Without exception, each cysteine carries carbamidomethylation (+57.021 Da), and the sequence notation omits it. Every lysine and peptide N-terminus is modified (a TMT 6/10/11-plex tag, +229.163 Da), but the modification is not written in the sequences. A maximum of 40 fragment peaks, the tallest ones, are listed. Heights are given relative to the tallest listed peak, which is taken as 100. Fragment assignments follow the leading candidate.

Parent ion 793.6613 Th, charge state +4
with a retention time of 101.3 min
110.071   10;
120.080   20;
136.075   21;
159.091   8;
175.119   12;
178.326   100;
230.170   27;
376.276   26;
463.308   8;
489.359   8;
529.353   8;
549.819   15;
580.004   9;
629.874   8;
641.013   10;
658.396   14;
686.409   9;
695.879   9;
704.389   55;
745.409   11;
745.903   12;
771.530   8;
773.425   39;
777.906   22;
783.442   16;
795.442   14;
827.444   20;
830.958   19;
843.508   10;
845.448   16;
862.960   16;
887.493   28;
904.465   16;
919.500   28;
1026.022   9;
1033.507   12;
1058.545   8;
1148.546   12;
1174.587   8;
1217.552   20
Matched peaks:
175.119: y1
230.170: intact tag
529.353: b3
549.819: y10^2+
658.396: b4
695.879: y13-NH3^2+
704.389: y13^2+
745.903: y14-CH4SO^2+
773.425: b5
777.906: y14^2+
795.442: y15-CH4SO^2+
827.444: y15^2+
830.958: y16-CH4SO^2+
862.960: y16^2+
904.465: b6
919.500: y17^2+
1033.507: b7
1217.552: b9-H2O
Assignment: SVLEDMEDSVLAVM[Oxidation]PPDIAAEAQALRR (confidence 99%)
Modifications: oxidation on M14 | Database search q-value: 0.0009 | Protein match: E3 ubiquitin-protein ligase HUWE1 (HUWE1, Q7Z6Z7) | Location: 3072-3098 | Organism: Homo sapiens

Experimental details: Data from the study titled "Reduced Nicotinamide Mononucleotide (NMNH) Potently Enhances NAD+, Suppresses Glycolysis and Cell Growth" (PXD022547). Sample: Homo sapiens. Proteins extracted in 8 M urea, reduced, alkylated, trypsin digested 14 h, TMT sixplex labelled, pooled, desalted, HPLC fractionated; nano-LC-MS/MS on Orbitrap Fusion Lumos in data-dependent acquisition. Experimental condition: material: cultured cells. Digested with trypsin. Instrument = Orbitrap Fusion Lumos; fragmentation = HCD.